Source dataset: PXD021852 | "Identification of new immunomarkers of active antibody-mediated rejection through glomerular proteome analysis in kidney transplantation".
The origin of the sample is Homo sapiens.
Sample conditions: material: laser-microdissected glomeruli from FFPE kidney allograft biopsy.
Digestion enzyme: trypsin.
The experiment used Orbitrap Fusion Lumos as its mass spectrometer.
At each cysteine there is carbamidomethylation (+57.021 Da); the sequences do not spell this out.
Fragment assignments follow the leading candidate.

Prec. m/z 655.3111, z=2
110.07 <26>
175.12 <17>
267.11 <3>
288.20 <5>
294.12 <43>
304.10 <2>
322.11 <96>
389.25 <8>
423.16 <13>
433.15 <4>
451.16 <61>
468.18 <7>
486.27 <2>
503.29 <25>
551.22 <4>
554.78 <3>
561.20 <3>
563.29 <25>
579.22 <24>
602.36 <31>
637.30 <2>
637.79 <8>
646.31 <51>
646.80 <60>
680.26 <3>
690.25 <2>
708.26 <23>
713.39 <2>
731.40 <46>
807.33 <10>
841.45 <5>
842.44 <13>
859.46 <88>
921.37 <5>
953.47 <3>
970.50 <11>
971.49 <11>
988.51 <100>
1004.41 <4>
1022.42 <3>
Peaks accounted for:
175.12 → y1
288.20 → y2
389.25 → y3
503.29 → y4
602.36 → y5
731.40 → y6
859.46 → y7
988.51 → y8
563.29 → y9++
322.11 → b3
451.16 → b4
579.22 → b5
708.26 → b6
807.33 → b7
921.37 → b8
1022.42 → b9
486.27 → y4-NH3
713.39 → y6-H2O
841.45 → y7-H2O
842.44 → y7-NH3
970.50 → y8-H2O
971.49 → y8-NH3
554.78 → y9-NH3++
304.10 → b3-H2O
433.15 → b4-H2O
561.20 → b5-H2O
690.25 → b6-H2O
1004.41 → b9-H2O
294.12 → a3
423.16 → a4
551.22 → a5
680.26 → a6
646.31 → p-H2O++
646.80 → p-NH3++
267.11 → int HE
110.07 → H immonium
Candidates:
1. SN[Ammonia-loss]HEQEVNTLR (prob. 75%)
Observed mass: 1308.608 Da